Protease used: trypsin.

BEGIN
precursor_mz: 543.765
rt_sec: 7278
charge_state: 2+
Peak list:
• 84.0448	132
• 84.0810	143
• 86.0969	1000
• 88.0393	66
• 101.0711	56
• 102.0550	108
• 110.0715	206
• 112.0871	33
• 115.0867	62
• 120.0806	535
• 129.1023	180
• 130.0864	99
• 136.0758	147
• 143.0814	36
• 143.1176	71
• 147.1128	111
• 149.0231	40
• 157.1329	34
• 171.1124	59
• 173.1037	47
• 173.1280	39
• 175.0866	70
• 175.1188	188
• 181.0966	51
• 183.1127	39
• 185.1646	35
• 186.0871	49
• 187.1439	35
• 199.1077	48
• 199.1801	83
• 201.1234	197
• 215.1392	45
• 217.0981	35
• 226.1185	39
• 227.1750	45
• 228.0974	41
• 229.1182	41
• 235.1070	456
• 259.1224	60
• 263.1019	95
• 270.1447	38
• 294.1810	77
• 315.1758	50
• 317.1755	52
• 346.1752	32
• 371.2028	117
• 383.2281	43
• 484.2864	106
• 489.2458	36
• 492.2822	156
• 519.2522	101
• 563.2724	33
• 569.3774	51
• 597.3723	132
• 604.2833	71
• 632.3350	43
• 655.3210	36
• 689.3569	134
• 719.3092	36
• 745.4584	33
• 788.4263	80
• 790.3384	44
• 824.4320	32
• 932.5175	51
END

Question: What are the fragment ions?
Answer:
m/z 84.08: imm K-NH3
m/z 88.04: a1
m/z 120.08: imm F
m/z 129.10: y1-H2O
m/z 130.09: y1-NH3
m/z 147.11: y1
m/z 235.11: a2
m/z 263.10: b2
m/z 294.18: y2
m/z 346.18: FPT internal
m/z 492.28: y4
m/z 824.43: y7

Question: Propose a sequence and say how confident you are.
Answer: DFANFPTFK - 0.99
Further peaks fit a co-eluting peptide: RVDLLLEADENWR, 3+, precursor 543.62. Ions: y1 175.12, b3 371.20, b4 484.29, b5 597.37, y4 604.28, y5 719.31